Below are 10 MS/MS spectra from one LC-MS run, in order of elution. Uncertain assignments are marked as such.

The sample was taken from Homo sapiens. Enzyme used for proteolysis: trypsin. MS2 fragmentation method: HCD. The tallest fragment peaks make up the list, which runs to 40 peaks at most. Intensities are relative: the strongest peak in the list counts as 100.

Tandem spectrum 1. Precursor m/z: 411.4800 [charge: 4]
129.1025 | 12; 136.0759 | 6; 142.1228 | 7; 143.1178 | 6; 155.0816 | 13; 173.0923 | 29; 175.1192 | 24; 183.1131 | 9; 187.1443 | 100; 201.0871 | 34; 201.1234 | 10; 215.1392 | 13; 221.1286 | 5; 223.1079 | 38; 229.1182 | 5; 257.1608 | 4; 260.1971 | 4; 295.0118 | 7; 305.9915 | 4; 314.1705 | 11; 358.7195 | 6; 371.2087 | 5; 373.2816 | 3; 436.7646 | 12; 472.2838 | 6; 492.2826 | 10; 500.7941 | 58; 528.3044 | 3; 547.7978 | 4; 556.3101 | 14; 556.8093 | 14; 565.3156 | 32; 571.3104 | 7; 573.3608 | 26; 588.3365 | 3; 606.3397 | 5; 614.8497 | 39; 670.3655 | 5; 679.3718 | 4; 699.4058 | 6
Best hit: TIAEVEGAGVKAWRR (0.99)
PTMs: none
Calculated monoisotopic mass: 1641.8951 Da
Explained intensity: 74%
Cleavages seen: 10 of 14
Precursor neutral mass: 1641.891 Da
Peak labels:
129.1025 | 12 "?"; 136.0759 | 6 "?"; 142.1228 | 7 "?"; 143.1178 | 6 "?"; 155.0816 | 13 "?"; 173.0923 | 29 "int. AE-CO"; 175.1192 | 24 "y1"; 183.1131 | 9 "?"; 187.1443 | 100 "a2"; 201.0871 | 34 "int. AE"; 201.1234 | 10 "int. EV-CO"; 215.1392 | 13 "b2"; 221.1286 | 5 "?"; 223.1079 | 38 "?"; 229.1182 | 5 "int. EV"; 257.1608 | 4 "?"; 260.1971 | 4 "?"; 295.0118 | 7 "?"; 305.9915 | 4 "?"; 314.1705 | 11 "int. IAE"; 358.7195 | 6 "y5++"; 371.2087 | 5 "?"; 373.2816 | 3 "?"; 436.7646 | 12 "y7++"; 472.2838 | 6 "y8++"; 492.2826 | 10 "y9-NH3++"; 500.7941 | 58 "y9++"; 528.3044 | 3 "?"; 547.7978 | 4 "?"; 556.3101 | 14 "y10-H2O++"; 556.8093 | 14 "y10-H2O++ 13C"; 565.3156 | 32 "y10++"; 571.3104 | 7 "y4-NH3"; 573.3608 | 26 "?"; 588.3365 | 3 "y4"; 606.3397 | 5 "y11-NH3++"; 614.8497 | 39 "y11++"; 670.3655 | 5 "y12-H2O++"; 679.3718 | 4 "y12++"; 699.4058 | 6 "y5-NH3"

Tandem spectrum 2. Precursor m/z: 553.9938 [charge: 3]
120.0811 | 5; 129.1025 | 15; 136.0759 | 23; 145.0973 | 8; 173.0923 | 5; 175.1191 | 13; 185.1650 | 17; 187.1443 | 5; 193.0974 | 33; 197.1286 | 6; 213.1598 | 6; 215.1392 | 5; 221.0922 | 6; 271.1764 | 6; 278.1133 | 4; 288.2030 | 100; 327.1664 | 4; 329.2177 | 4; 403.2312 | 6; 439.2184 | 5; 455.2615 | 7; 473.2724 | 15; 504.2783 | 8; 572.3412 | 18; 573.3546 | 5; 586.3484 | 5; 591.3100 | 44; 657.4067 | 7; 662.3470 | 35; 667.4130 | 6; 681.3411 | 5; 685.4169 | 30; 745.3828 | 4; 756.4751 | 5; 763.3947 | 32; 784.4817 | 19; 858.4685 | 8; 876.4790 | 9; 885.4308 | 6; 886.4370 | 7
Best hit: LVKTGSVVLTASTDLR (0.99)
PTMs: none
Calculated monoisotopic mass: 1658.9567 Da
Explained intensity: 59%
Cleavages seen: 9 of 15
Precursor neutral mass: 1658.960 Da
Peak labels:
120.0811 | 5 "?"; 129.1025 | 15 "?"; 136.0759 | 23 "?"; 145.0973 | 8 "int. TA-CO"; 173.0923 | 5 "int. TA"; 175.1191 | 13 "y1"; 185.1650 | 17 "a2"; 187.1443 | 5 "int. LT-CO"; 193.0974 | 33 "?"; 197.1286 | 6 "int. LT-H2O"; 213.1598 | 6 "b2"; 215.1392 | 5 "int. LT"; 221.0922 | 6 "?"; 271.1764 | 6 "y2-NH3"; 278.1133 | 4 "?"; 288.2030 | 100 "y2"; 327.1664 | 4 "?"; 329.2177 | 4 "int. VKT"; 403.2312 | 6 "y3"; 439.2184 | 5 "?"; 455.2615 | 7 "?"; 473.2724 | 15 "?"; 504.2783 | 8 "y4"; 572.3412 | 18 "?"; 573.3546 | 5 "?"; 586.3484 | 5 "?"; 591.3100 | 44 "y5"; 657.4067 | 7 "?"; 662.3470 | 35 "y6"; 667.4130 | 6 "b7-H2O"; 681.3411 | 5 "?"; 685.4169 | 30 "?"; 745.3828 | 4 "y7-H2O"; 756.4751 | 5 "?"; 763.3947 | 32 "y7"; 784.4817 | 19 "?"; 858.4685 | 8 "y8-H2O"; 876.4790 | 9 "y8"; 885.4308 | 6 "?"; 886.4370 | 7 "?"

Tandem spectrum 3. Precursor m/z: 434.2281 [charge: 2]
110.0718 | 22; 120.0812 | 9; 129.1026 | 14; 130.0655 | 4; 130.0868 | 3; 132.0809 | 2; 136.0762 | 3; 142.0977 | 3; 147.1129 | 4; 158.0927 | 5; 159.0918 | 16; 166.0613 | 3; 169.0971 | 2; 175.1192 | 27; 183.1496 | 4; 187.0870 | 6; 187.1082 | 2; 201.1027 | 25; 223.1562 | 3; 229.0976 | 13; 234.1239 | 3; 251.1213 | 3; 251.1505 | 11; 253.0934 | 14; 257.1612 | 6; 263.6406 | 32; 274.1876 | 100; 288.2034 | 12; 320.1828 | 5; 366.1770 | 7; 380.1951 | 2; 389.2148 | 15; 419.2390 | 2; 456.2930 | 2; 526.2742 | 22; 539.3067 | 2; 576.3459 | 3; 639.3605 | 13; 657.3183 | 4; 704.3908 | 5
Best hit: (ac)-WIHDVR (0.99)
PTMs: acetylation on the N-terminus
Calculated monoisotopic mass: 866.4399 Da
Explained intensity: 77%
Cleavages seen: 5 of 5
Precursor neutral mass: 866.442 Da
Peak labels:
110.0718 | 22 "imm. H"; 120.0812 | 9 "?"; 129.1026 | 14 "?"; 130.0655 | 4 "?"; 130.0868 | 3 "?"; 132.0809 | 2 "?"; 136.0762 | 3 "?"; 142.0977 | 3 "?"; 147.1129 | 4 "?"; 158.0927 | 5 "y1-NH3"; 159.0918 | 16 "imm. W"; 166.0613 | 3 "?"; 169.0971 | 2 "?"; 175.1192 | 27 "y1"; 183.1496 | 4 "?"; 187.0870 | 6 "?"; 187.1082 | 2 "?"; 201.1027 | 25 "a1"; 223.1562 | 3 "int. IH-CO"; 229.0976 | 13 "b1"; 234.1239 | 3 "?"; 251.1213 | 3 "?"; 251.1505 | 11 "int. IH"; 253.0934 | 14 "int. HD"; 257.1612 | 6 "y2-NH3"; 263.6406 | 32 "y4++"; 274.1876 | 100 "y2"; 288.2034 | 12 "?"; 320.1828 | 5 "y5++"; 366.1770 | 7 "int. IHD"; 380.1951 | 2 "?"; 389.2148 | 15 "y3"; 419.2390 | 2 "?"; 456.2930 | 2 "?"; 526.2742 | 22 "y4"; 539.3067 | 2 "?"; 576.3459 | 3 "?"; 639.3605 | 13 "y5"; 657.3183 | 4 "?"; 704.3908 | 5 "?"

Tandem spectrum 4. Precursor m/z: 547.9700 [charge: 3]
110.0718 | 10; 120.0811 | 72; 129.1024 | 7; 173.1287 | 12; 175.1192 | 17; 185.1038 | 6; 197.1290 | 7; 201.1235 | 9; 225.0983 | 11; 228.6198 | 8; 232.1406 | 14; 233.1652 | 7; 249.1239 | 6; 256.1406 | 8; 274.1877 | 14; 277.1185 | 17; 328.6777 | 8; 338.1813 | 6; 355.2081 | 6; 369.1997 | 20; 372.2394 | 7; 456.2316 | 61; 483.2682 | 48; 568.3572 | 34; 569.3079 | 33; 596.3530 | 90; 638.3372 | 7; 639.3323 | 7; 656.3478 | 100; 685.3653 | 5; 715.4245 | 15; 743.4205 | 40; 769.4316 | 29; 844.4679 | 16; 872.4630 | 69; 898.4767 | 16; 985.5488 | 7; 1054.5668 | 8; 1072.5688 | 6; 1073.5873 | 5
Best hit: (carb)-GRVQLFEISLSHGR (0.90)
PTMs: carbamylation on the N-terminus
Calculated monoisotopic mass: 1640.8747 Da
Explained intensity: 49%
Cleavages seen: 7 of 13
Precursor neutral mass: 1640.888 Da
Peak labels:
110.0718 | 10 "imm. H"; 120.0811 | 72 "imm. F"; 129.1024 | 7 "?"; 173.1287 | 12 "int. IS-CO"; 175.1192 | 17 "y1"; 185.1038 | 6 "y3++"; 197.1290 | 7 "?"; 201.1235 | 9 "int. IS"; 225.0983 | 11 "int. SH"; 228.6198 | 8 "y4++"; 232.1406 | 14 "y2"; 233.1652 | 7 "?"; 249.1239 | 6 "int. FE-CO"; 256.1406 | 8 "?"; 274.1877 | 14 "?"; 277.1185 | 17 "int. FE"; 328.6777 | 8 "y6++"; 338.1813 | 6 "int. LSH"; 355.2081 | 6 "?"; 369.1997 | 20 "y3"; 372.2394 | 7 "?"; 456.2316 | 61 "y4"; 483.2682 | 48 "?"; 568.3572 | 34 "?"; 569.3079 | 33 "?"; 596.3530 | 90 "?"; 638.3372 | 7 "y6-H2O"; 639.3323 | 7 "?"; 656.3478 | 100 "y6"; 685.3653 | 5 "?"; 715.4245 | 15 "?"; 743.4205 | 40 "?"; 769.4316 | 29 "y7"; 844.4679 | 16 "?"; 872.4630 | 69 "?"; 898.4767 | 16 "y8"; 985.5488 | 7 "?"; 1054.5668 | 8 "?"; 1072.5688 | 6 "?"; 1073.5873 | 5 "?"

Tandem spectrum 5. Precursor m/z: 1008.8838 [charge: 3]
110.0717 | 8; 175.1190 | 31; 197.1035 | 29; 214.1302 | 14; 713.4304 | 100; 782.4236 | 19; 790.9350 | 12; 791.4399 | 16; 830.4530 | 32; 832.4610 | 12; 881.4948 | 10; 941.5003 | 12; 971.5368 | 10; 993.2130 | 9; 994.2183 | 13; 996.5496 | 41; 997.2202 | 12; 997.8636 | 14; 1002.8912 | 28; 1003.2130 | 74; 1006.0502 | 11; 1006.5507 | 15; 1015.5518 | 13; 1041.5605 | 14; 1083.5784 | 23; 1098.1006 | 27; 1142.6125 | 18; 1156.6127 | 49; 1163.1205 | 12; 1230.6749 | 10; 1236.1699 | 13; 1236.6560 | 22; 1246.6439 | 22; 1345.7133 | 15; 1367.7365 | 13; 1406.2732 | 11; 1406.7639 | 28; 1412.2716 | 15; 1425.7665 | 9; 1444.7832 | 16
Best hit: GRVQLFEISLSHGRVVYSPGEPLAGTVR (0.99)
PTMs: none
Calculated monoisotopic mass: 3023.6305 Da
Explained intensity: 78%
Cleavages seen: 13 of 27
Precursor neutral mass: 3023.630 Da
Peak labels:
110.0717 | 8 "imm. H"; 175.1190 | 31 "y1"; 197.1035 | 29 "b2-NH3"; 214.1302 | 14 "b2"; 713.4304 | 100 "y7"; 782.4236 | 19 "b14-NH3++"; 790.9350 | 12 "b14++"; 791.4399 | 16 "b14++ 13C"; 830.4530 | 32 "b7"; 832.4610 | 12 "?"; 881.4948 | 10 "?"; 941.5003 | 12 "y18++"; 971.5368 | 10 "b17++"; 993.2130 | 9 "?"; 994.2183 | 13 "?"; 996.5496 | 41 "y10"; 997.2202 | 12 "?"; 997.8636 | 14 "?"; 1002.8912 | 28 "?"; 1003.2130 | 74 "precursor-NH3+++"; 1006.0502 | 11 "b18-H2O++"; 1006.5507 | 15 "b18-H2O++ 13C"; 1015.5518 | 13 "?"; 1041.5605 | 14 "y20++"; 1083.5784 | 23 "y11"; 1098.1006 | 27 "y21++"; 1142.6125 | 18 "?"; 1156.6127 | 49 "b21++"; 1163.1205 | 12 "?"; 1230.6749 | 10 "b11"; 1236.1699 | 13 "?"; 1236.6560 | 22 "?"; 1246.6439 | 22 "y12"; 1345.7133 | 15 "y13"; 1367.7365 | 13 "b12"; 1406.2732 | 11 "y26++"; 1406.7639 | 28 "b13-H2O"; 1412.2716 | 15 "?"; 1425.7665 | 9 "b27++"; 1444.7832 | 16 "y14"

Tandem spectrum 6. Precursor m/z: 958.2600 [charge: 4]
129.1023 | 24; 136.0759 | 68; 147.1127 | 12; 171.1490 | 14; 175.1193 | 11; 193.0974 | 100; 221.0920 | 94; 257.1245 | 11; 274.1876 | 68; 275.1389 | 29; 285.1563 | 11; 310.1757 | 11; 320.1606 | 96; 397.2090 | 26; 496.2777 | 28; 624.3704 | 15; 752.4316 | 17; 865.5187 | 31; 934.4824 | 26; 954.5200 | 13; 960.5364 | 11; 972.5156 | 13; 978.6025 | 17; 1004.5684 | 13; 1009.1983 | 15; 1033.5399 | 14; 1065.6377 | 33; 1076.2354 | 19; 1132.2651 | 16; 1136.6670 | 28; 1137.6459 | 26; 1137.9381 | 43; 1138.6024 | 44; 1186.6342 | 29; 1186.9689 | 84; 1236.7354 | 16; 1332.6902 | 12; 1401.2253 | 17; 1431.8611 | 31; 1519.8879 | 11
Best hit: GYVVGQALQLHADVENQSGKDTSPVVASLLQKVSYK via the M+1 peak (0.80) / none of these (0.20)
Precursor neutral mass: 3829.011 Da (M+1 peak)
Peak labels:
129.1023 | 24 "y1-H2O"; 136.0759 | 68 "imm. Y"; 147.1127 | 12 "y1"; 171.1490 | 14 "?"; 175.1193 | 11 "?"; 193.0974 | 100 "a2"; 221.0920 | 94 "b2"; 257.1245 | 11 "int. GQA"; 274.1876 | 68 "?"; 275.1389 | 29 "?"; 285.1563 | 11 "int. VGQ"; 310.1757 | 11 "y2"; 320.1606 | 96 "b3"; 397.2090 | 26 "y3"; 496.2777 | 28 "y4"; 624.3704 | 15 "y5"; 752.4316 | 17 "y6"; 865.5187 | 31 "y7"; 934.4824 | 26 "?"; 954.5200 | 13 "?"; 960.5364 | 11 "y18++"; 972.5156 | 13 "?"; 978.6025 | 17 "y8"; 1004.5684 | 13 "?"; 1009.1983 | 15 "?"; 1033.5399 | 14 "?"; 1065.6377 | 33 "y9"; 1076.2354 | 19 "?"; 1132.2651 | 16 "?"; 1136.6670 | 28 "y10"; 1137.6459 | 26 "?"; 1137.9381 | 43 "?"; 1138.6024 | 44 "?"; 1186.6342 | 29 "?"; 1186.9689 | 84 "?"; 1236.7354 | 16 "?"; 1332.6902 | 12 "?"; 1401.2253 | 17 "?"; 1431.8611 | 31 "y13"; 1519.8879 | 11 "?"

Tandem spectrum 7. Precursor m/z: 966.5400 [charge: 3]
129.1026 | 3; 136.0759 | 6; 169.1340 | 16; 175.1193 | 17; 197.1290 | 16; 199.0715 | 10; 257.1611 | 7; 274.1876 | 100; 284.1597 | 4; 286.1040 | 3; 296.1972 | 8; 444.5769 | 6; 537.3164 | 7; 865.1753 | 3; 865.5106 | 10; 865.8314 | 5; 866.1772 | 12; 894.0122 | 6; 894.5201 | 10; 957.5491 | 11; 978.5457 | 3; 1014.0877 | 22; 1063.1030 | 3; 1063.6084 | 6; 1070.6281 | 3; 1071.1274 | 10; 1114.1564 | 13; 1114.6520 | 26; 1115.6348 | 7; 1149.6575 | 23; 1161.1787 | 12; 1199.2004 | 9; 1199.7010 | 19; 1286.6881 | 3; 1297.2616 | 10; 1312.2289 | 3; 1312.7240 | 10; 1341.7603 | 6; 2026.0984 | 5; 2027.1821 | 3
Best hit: DTSPVVASLLQKVSYKAKRWIHDVR via the M+1 peak (0.90)
PTMs: none
Calculated monoisotopic mass: 2895.6083 Da
Explained intensity: 79%
Cleavages seen: 9 of 24
Precursor neutral mass: 2896.598 Da (M+1 peak)
Peak labels:
129.1026 | 3 "?"; 136.0759 | 6 "imm. Y"; 169.1340 | 16 "int. PV-CO"; 175.1193 | 17 "y1"; 197.1290 | 16 "int. PV"; 199.0715 | 10 "b2-H2O"; 257.1611 | 7 "y2-NH3"; 274.1876 | 100 "y2"; 284.1597 | 4 "int. SPV"; 286.1040 | 3 "b3-H2O"; 296.1972 | 8 "int. PVV"; 444.5769 | 6 "?"; 537.3164 | 7 "?"; 865.1753 | 3 "y22+++"; 865.5106 | 10 "y22+++ 13C"; 865.8314 | 5 "?"; 866.1772 | 12 "?"; 894.0122 | 6 "?"; 894.5201 | 10 "?"; 957.5491 | 11 "y15++"; 978.5457 | 3 "?"; 1014.0877 | 22 "y16++"; 1063.1030 | 3 "?"; 1063.6084 | 6 "?"; 1070.6281 | 3 "y17++"; 1071.1274 | 10 "y17++ 13C"; 1114.1564 | 13 "y18++"; 1114.6520 | 26 "y18++ 13C"; 1115.6348 | 7 "?"; 1149.6575 | 23 "y19++"; 1161.1787 | 12 "?"; 1199.2004 | 9 "y20++"; 1199.7010 | 19 "y20++ 13C"; 1286.6881 | 3 "?"; 1297.2616 | 10 "y22++"; 1312.2289 | 3 "b23++"; 1312.7240 | 10 "b23++ 13C"; 1341.7603 | 6 "?"; 2026.0984 | 5 "?"; 2027.1821 | 3 "y16"

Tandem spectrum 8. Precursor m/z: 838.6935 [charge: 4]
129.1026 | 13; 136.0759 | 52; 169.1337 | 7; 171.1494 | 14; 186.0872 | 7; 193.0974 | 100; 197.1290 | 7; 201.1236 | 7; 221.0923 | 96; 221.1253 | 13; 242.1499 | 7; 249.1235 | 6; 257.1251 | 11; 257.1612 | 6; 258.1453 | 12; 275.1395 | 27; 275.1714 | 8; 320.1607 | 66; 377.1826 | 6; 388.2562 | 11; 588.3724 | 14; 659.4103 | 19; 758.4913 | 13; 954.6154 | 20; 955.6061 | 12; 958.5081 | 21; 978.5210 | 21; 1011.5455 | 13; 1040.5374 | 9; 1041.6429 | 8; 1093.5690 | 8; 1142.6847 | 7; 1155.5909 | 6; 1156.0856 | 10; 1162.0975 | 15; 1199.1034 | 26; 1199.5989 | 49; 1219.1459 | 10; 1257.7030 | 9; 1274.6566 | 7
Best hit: GYVVGQALQLHADVENQSGKDTSPVVASLLQK (0.90)
PTMs: none
Calculated monoisotopic mass: 3350.7470 Da
Explained intensity: 80%
Cleavages seen: 14 of 31
Precursor neutral mass: 3350.745 Da
Peak labels:
129.1026 | 13 "y1-H2O"; 136.0759 | 52 "imm. Y"; 169.1337 | 7 "int. PV-CO"; 171.1494 | 14 "?"; 186.0872 | 7 "int. GQ"; 193.0974 | 100 "a2"; 197.1290 | 7 "int. PV"; 201.1236 | 7 "int. SL"; 221.0923 | 96 "b2"; 221.1253 | 13 "?"; 242.1499 | 7 "int. LQ"; 249.1235 | 6 "?"; 257.1251 | 11 "int. GQA"; 257.1612 | 6 "y2-H2O"; 258.1453 | 12 "y2-NH3"; 275.1395 | 27 "?"; 275.1714 | 8 "y2"; 320.1607 | 66 "b3"; 377.1826 | 6 "?"; 388.2562 | 11 "y3"; 588.3724 | 14 "y5"; 659.4103 | 19 "y6"; 758.4913 | 13 "y7"; 954.6154 | 20 "y9"; 955.6061 | 12 "?"; 958.5081 | 21 "?"; 978.5210 | 21 "y28+++"; 1011.5455 | 13 "y29+++"; 1040.5374 | 9 "?"; 1041.6429 | 8 "y10"; 1093.5690 | 8 "y21++"; 1142.6847 | 7 "y11"; 1155.5909 | 6 "?"; 1156.0856 | 10 "b22++"; 1162.0975 | 15 "y22++"; 1199.1034 | 26 "?"; 1199.5989 | 49 "b23++"; 1219.1459 | 10 "?"; 1257.7030 | 9 "y12"; 1274.6566 | 7 "?"

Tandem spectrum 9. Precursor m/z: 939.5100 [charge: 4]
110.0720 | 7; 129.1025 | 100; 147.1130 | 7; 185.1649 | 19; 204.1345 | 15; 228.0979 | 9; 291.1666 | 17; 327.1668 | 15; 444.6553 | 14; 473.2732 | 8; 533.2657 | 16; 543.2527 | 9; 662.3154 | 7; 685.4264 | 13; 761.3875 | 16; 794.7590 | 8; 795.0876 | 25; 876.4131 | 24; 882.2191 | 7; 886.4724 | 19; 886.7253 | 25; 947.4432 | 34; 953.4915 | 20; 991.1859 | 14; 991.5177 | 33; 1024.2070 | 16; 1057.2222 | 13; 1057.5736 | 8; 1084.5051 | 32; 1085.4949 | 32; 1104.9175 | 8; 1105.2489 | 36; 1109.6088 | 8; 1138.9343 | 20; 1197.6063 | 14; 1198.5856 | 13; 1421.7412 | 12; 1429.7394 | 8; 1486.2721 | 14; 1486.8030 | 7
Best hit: LVKTGSVVLTASTDLRGYVVGQALQLHADVENQSGK via the M+1 peak (0.85) / none of these (0.15)
PTMs: none
Calculated monoisotopic mass: 3753.0061 Da
Explained intensity: 55%
Cleavages seen: 13 of 35
Precursor neutral mass: 3754.011 Da (M+1 peak)
Peak labels:
110.0720 | 7 "imm. H"; 129.1025 | 100 "y1-H2O"; 147.1130 | 7 "y1"; 185.1649 | 19 "a2"; 204.1345 | 15 "y2"; 228.0979 | 9 "?"; 291.1666 | 17 "y3"; 327.1668 | 15 "?"; 444.6553 | 14 "?"; 473.2732 | 8 "?"; 533.2657 | 16 "y5"; 543.2527 | 9 "?"; 662.3154 | 7 "y6"; 685.4264 | 13 "b7"; 761.3875 | 16 "y7"; 794.7590 | 8 "y22+++"; 795.0876 | 25 "y22+++ 13C"; 876.4131 | 24 "y8"; 882.2191 | 7 "?"; 886.4724 | 19 "?"; 886.7253 | 25 "?"; 947.4432 | 34 "y9"; 953.4915 | 20 "?"; 991.1859 | 14 "?"; 991.5177 | 33 "?"; 1024.2070 | 16 "?"; 1057.2222 | 13 "?"; 1057.5736 | 8 "?"; 1084.5051 | 32 "y10"; 1085.4949 | 32 "?"; 1104.9175 | 8 "y32+++"; 1105.2489 | 36 "y32+++ 13C"; 1109.6088 | 8 "?"; 1138.9343 | 20 "?"; 1197.6063 | 14 "y11"; 1198.5856 | 13 "?"; 1421.7412 | 12 "?"; 1429.7394 | 8 "?"; 1486.2721 | 14 "?"; 1486.8030 | 7 "?"

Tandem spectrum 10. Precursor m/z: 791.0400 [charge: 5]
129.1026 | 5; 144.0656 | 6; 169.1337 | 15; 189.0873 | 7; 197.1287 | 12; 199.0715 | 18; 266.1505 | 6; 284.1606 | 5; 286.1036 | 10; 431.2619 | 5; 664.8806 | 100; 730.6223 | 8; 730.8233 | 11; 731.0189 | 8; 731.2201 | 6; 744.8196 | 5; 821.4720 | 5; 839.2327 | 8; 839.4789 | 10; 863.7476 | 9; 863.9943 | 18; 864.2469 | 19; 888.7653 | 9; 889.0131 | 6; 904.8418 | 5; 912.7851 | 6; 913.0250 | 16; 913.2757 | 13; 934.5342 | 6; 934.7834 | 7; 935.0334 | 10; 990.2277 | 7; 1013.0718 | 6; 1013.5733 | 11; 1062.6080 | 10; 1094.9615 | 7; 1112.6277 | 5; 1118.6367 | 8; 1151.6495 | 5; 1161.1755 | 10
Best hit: DTSPVVASLLQKVSYKAKRWIHDVRTIAEVEGAGVK (0.60) / none of these (0.40)
Precursor neutral mass: 3950.164 Da
Peak labels:
129.1026 | 5 "y1-H2O"; 144.0656 | 6 "?"; 169.1337 | 15 "?"; 189.0873 | 7 "a2"; 197.1287 | 12 "?"; 199.0715 | 18 "b2-H2O"; 266.1505 | 6 "int. SPV-H2O"; 284.1606 | 5 "int. SPV"; 286.1036 | 10 "b3-H2O"; 431.2619 | 5 "y5"; 664.8806 | 100 "y13++"; 730.6223 | 8 "?"; 730.8233 | 11 "?"; 731.0189 | 8 "?"; 731.2201 | 6 "?"; 744.8196 | 5 "?"; 821.4720 | 5 "?"; 839.2327 | 8 "?"; 839.4789 | 10 "?"; 863.7476 | 9 "?"; 863.9943 | 18 "?"; 864.2469 | 19 "?"; 888.7653 | 9 "?"; 889.0131 | 6 "?"; 904.8418 | 5 "y24+++"; 912.7851 | 6 "?"; 913.0250 | 16 "?"; 913.2757 | 13 "?"; 934.5342 | 6 "?"; 934.7834 | 7 "?"; 935.0334 | 10 "?"; 990.2277 | 7 "y26+++"; 1013.0718 | 6 "?"; 1013.5733 | 11 "?"; 1062.6080 | 10 "?"; 1094.9615 | 7 "?"; 1112.6277 | 5 "?"; 1118.6367 | 8 "?"; 1151.6495 | 5 "?"; 1161.1755 | 10 "?"